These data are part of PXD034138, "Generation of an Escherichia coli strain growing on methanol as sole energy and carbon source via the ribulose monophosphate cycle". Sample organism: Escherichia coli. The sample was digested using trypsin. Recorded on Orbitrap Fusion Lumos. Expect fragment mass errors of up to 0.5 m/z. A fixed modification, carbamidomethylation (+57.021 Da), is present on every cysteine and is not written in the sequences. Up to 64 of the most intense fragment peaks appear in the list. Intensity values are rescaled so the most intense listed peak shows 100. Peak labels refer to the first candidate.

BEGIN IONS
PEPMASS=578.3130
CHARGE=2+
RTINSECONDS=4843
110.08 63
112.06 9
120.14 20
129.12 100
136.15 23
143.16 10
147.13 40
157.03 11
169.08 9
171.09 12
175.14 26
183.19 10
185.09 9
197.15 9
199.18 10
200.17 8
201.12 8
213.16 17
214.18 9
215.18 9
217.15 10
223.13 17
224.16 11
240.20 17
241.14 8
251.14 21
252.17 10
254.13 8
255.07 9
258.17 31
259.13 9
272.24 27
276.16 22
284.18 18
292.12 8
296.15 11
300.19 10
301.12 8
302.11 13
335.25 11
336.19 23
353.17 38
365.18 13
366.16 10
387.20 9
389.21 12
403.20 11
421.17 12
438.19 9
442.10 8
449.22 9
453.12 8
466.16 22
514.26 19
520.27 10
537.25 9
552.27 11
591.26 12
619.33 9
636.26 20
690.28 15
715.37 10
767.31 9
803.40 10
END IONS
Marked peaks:
mz,ion
110.08,imm. H
129.12,y1-H2O+
147.13,y1+
258.17,y2-H2O+
276.16,y2+
336.19,b3-NH3+
353.17,b3+
389.21,y3+
438.19,a4+
449.22,b4-NH3+
466.16,b4+
520.27,y4+
591.26,y5+
619.33,b6-NH3+
636.26,b6+
690.28,y6+
767.31,b7+
803.40,y7+
Shortlist:
1. TNHLVAMIEK 99%
Molecular formula: C50H86N14O15S
Monoisotopic mass: 1154.6118 Da
Error: -0.3 ppm
Share of listed intensity explained: 45%
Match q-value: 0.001
Protein's organism: Escherichia coli
Measured neutral mass: 1154.611 Da
Stretches of unproven order: T1-H3